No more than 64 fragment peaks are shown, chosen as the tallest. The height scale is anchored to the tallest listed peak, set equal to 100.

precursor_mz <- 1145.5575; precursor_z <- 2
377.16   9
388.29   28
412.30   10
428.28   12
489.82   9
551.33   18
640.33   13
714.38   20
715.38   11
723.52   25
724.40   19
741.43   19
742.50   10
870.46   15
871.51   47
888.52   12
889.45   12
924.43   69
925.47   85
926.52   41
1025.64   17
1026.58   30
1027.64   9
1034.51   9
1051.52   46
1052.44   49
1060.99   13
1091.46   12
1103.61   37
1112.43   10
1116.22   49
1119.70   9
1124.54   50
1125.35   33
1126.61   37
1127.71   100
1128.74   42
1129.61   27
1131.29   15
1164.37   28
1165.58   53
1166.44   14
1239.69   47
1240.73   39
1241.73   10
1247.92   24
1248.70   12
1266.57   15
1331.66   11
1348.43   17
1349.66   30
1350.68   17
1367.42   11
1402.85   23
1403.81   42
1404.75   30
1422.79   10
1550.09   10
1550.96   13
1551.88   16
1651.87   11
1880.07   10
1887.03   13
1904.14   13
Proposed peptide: [+57.0215]-PQENNTFYITTPIYYPSGK
ID confidence: more likely than not, 65%
Could also be: -
Precursor neutral mass: 2289.100 Da
Explained peaks:
377.16   9 = none
388.29   28 = y4
412.30   10 = b3
428.28   12 = none
489.82   9 = none
551.33   18 = y5
640.33   13 = b5
714.38   20 = y6
715.38   11 = y6 isotope
723.52   25 = none
724.40   19 = none
741.43   19 = b6
742.50   10 = b6 isotope
870.46   15 = b7-H2O
871.51   47 = none
888.52   12 = b7
889.45   12 = none
924.43   69 = y8
925.47   85 = none
926.52   41 = none
1025.64   17 = y9
1026.58   30 = none
1027.64   9 = none
1034.51   9 = b8-NH3
1051.52   46 = b8
1052.44   49 = none
1060.99   13 = none
1091.46   12 = none
1103.61   37 = none
1112.43   10 = none
1116.22   49 = none
1119.70   9 = none
1124.54   50 = none
1125.35   33 = none
1126.61   37 = y10
1127.71   100 = none
1128.74   42 = none
1129.61   27 = none
1131.29   15 = none
1164.37   28 = none
1165.58   53 = none
1166.44   14 = none
1239.69   47 = y11
1240.73   39 = y11 isotope
1241.73   10 = none
1247.92   24 = none
1248.70   12 = none
1266.57   15 = none
1331.66   11 = none
1348.43   17 = none
1349.66   30 = b11-NH3
1350.68   17 = b11-NH3 isotope
1367.42   11 = none
1402.85   23 = y12
1403.81   42 = none
1404.75   30 = none
1422.79   10 = none
1550.09   10 = none
1550.96   13 = none
1551.88   16 = none
1651.87   11 = none
1880.07   10 = none
1887.03   13 = none
1904.14   13 = none

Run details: The material is from Bacillus subtilis subsp. subtilis str. 168. Conditions of this sample: strain: 168 trp+; material: cells; extract: Lys-C digest; method: LTQ Orbitrap Elite, CID. Peptide fragmentation: CID. Fragment masses are of low resolution, good to about 0.5 m/z.